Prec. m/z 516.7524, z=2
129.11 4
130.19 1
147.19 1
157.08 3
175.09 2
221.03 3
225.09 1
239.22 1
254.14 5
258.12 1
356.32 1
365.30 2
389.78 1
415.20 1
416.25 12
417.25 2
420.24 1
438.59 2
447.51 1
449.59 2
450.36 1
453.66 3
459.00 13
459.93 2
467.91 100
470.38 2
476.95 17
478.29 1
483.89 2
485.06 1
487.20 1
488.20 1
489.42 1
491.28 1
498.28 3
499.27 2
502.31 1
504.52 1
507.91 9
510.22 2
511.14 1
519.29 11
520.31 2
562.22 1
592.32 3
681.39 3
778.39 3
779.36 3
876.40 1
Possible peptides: not identified
Observed mass: 1031.490 Da

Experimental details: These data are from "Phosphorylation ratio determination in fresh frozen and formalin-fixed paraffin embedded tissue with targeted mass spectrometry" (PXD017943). Biological source: Homo sapiens. Sample conditions: material: fresh frozen brain tissue; clinical group: normal brain. The peptides were measured on Orbitrap Fusion Lumos. Fragment tolerance: 0.5 m/z.